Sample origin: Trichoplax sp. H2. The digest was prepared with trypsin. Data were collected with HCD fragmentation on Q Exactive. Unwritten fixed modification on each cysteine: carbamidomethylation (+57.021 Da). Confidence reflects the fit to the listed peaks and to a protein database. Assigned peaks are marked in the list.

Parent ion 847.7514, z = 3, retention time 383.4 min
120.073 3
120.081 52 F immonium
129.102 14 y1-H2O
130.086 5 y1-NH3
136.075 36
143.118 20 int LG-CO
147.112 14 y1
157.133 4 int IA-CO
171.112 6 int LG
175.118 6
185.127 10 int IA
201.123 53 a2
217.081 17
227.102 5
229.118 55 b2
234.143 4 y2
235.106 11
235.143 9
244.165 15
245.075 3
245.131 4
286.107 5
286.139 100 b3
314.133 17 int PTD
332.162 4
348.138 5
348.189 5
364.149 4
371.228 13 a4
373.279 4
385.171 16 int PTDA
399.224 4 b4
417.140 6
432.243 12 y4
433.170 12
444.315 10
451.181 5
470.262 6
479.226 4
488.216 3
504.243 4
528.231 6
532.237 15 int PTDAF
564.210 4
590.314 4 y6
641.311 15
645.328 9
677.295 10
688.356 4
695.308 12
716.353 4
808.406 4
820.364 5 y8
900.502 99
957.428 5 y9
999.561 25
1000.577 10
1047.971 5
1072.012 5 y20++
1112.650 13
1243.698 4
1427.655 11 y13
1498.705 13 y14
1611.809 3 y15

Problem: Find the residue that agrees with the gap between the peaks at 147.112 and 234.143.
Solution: A gap of 87.031 fits serine (S), residue mass 87.032.

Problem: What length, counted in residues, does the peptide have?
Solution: 24 residues in total.

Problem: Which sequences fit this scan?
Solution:
* DLGIPTDAFIAIEEVHDDGTPTSK 0.99
Further peaks fit a co-eluting peptide: TDFSMLVPETEALLK/2 at m/z 847.44, with b2 217.081, b3 364.149, y3 373.279, y4 444.315, b4 451.181, b6 695.308, y8 900.502, y10 1112.650, y11 1243.698